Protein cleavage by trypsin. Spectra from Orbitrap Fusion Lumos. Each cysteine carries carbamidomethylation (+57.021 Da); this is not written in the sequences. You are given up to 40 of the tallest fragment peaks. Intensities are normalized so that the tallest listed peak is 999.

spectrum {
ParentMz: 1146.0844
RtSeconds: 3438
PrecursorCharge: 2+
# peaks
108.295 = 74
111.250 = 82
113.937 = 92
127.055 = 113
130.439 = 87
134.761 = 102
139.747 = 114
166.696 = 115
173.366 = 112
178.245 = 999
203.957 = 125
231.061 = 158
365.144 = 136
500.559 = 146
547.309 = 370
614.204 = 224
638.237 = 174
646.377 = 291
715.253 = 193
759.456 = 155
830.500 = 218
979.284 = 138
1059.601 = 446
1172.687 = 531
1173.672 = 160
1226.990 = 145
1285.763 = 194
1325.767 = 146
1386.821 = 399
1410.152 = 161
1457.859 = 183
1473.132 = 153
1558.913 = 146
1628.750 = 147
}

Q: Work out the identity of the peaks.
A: y5 = 547.309, y6 = 646.377, y7 = 759.456, y8 = 830.500, y10 = 1059.601, y11 = 1172.687, y12 = 1285.763, y13 = 1386.821, y14 = 1457.859, y15 = 1558.913, b2 = 231.061, b7-18 = 614.204, b8-18 = 715.253

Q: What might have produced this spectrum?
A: DDAGDGTTTATILTQAIVTEGLK
Chance of being right: 99%
Not ruled out: n/a

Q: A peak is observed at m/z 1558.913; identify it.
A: The identity of the m/z 1558.913 peak is y15: the last 15 residues (TATILTQAIVTEGLK), charge 1+.